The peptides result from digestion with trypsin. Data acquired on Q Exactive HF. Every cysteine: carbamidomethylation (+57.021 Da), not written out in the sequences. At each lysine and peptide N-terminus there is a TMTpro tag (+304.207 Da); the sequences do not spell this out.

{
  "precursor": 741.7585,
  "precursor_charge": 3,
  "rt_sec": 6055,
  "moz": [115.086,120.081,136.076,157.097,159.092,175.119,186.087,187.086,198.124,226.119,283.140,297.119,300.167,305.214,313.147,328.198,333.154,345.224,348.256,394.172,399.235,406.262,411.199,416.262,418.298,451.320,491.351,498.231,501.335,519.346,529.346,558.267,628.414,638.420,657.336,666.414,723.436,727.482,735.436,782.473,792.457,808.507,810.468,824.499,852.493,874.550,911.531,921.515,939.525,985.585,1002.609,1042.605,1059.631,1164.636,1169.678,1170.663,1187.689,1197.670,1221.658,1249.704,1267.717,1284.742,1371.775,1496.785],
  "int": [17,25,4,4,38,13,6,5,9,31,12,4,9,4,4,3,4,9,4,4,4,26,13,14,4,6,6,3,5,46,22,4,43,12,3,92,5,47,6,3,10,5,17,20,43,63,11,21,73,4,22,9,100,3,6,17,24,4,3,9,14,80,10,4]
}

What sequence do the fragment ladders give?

The precursor's neutral mass is 2222.254 Da, given m/z 741.7585 and charge 3+.

Reading the y ions from the C-terminus, with water plus a proton (19.018) as the start:
y1 175.119: +156.101 = R
y3 345.224: +170.105 = maybe A + V, or G + L/I; order not shown
y4 416.262: +71.038 = A
y5 529.346: +113.084 = L/I
y6 628.414: +99.068 = V
y7 727.482: +99.068 = V
y8 874.550: +147.068 = F
y9 1002.609: +128.059 = Q
y10 1059.631: +57.022 = G
y11 1187.689: +128.058 = Q
y12 1284.742: +97.053 = P
y13 1371.775: +87.033 = S
Step from the final y ion to the whole peptide (MH+): 851.49 = residues not identified by this step

b series, N-terminal end first, starting from the mass of a proton (1.007):
b1 406.262: +405.255 = T with the terminal +304.21
b2 519.346: +113.084 = L/I
b3 666.414: +147.068 = F
b4 852.493: +186.079 = W
b5 939.525: +87.032 = S
b7 1164.636: +225.111 = maybe P + Q; order not shown
b8 1221.658: +57.022 = G
b10 1496.785: +275.127 = maybe F + Q; order not shown

Reading, N- to C-terminus: TLFWSPQGQFVVLA<gap 170.105>R (unresolved stretches are given as masses). L is written for L/I.

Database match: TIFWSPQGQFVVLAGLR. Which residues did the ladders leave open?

170.105 Da is GL, whose residues add up to 170.106.
Whole peptide: calculated 2222.254 Da, measured 2222.254.

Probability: 99%
Ions assigned: {"120.081": "immonium F", "159.092": "immonium W", "175.119": "y1", "186.087": "int(QG)", "198.124": "int(PQ-CO)", "226.119": "int(PQ)", "283.140": "int(PQG)", "305.214": "intact tag", "328.198": "y3-NH3", "333.154": "int(GQF)", "345.224": "y3", "399.235": "y4-NH3", "406.262": "b1", "411.199": "int(PQGQ)", "416.262": "y4", "491.351": "a2", "501.335": "b2-H2O", "519.346": "b2", "529.346": "y5", "558.267": "int(PQGQF)", "628.414": "y6", "638.420": "a3", "657.336": "int(PQGQFV)", "666.414": "b3", "727.482": "y7", "824.499": "a4", "852.493": "b4", "874.550": "y8", "911.531": "a5", "921.515": "b5-H2O", "939.525": "b5", "985.585": "y9-NH3", "1002.609": "y9", "1042.605": "y10-NH3", "1059.631": "y10", "1164.636": "b7", "1170.663": "y11-NH3", "1187.689": "y11", "1221.658": "b8", "1267.717": "y12-NH3", "1284.742": "y12", "1371.775": "y13", "1496.785": "b10"}